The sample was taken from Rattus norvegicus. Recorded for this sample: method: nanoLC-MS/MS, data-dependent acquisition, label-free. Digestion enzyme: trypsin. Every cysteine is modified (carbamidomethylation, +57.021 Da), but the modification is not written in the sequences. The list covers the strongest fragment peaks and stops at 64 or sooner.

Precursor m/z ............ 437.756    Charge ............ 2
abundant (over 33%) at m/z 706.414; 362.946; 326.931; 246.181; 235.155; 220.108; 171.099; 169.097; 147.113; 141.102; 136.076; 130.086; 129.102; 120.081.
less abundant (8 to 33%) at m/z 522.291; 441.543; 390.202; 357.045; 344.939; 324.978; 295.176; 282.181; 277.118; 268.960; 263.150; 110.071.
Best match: APALFEVK (high, 98%)
PTMs: none
Molecular formula: C42H67N9O11
Explained intensity: 46%
Cleavages seen: 4 of 7
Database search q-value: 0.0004
Source protein: Lysosome-associated membrane glycoprotein 1 (Lamp1, P14562)
Protein positions: 22-29
Species: Rattus norvegicus
Measured neutral mass: 873.497 Da
Order taken from the database: A1-P2, A3-L4, F5-E6
Annotated peaks: 147.113 y1+, 246.181 y2+, 522.291 y4+, 706.414 y6+, 169.097 b2+, 129.102 y1-H2O+, 130.086 y1-NH3+, 141.102 a2+, 282.181 int(PAL), 390.202 int(LFE), 120.081 Imm-F